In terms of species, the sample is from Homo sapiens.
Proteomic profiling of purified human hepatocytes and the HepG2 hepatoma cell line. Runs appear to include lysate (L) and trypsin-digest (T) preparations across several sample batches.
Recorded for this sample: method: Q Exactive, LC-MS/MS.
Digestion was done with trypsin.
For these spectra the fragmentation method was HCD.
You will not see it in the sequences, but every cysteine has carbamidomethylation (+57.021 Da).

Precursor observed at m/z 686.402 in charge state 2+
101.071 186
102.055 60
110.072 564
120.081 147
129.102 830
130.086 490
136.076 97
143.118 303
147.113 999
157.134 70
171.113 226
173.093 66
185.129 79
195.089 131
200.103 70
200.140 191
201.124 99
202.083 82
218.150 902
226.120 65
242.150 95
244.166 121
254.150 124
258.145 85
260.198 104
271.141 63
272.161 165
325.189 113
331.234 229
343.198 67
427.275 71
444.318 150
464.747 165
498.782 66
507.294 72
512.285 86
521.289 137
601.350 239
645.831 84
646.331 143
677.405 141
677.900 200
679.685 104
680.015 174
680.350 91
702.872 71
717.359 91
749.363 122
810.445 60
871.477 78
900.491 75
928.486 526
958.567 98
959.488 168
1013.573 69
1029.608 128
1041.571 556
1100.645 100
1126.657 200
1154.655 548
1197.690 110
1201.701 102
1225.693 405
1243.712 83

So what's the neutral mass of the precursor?
Result 1370.789 Da; calc: (m/z − 1.00728) × 2.

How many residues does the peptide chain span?
Residues: 13.

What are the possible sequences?
GLTAATRQELLAK
Confidence in the match: very high

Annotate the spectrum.
Q immonium (101.071), E immonium (102.055), y1-18 (129.102), y1-17 (130.086), a2 (143.118), y1 (147.113), int(LA-28) (157.134), b2 (171.113), int(TA) (173.093), int(LA) (185.129), y2-18 (200.140), y2-17 (201.124), y2 (218.150), a3 (244.166), b3-18 (254.150), b3 (272.161), b4-18 (325.189), y3 (331.234), b4 (343.198), y4 (444.318), b9^2 (464.747), b10-18^2 (512.285), b10^2 (521.289), y11^2 (601.350), a9 (900.491), b9 (928.486), y8 (958.567), a10 (1013.573), y9 (1029.608), b10 (1041.571), y10 (1100.645), a11 (1126.657), b11 (1154.655), a12 (1197.690), y11 (1201.701), b12 (1225.693)

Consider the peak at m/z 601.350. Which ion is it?
m/z 601.350 is labelled y11^2, which refers to the last 11 residues (TAATRQELLAK), charge 2+.

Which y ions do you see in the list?
y1, y2, y3, y4, y8, y9, y10 and y11.

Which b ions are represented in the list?
b2, b3, b4, b9, b10, b11 and b12.

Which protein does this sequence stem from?
Lipid transferase CIDEB (CIDEB, Q9UHD4), residues 50 to 62.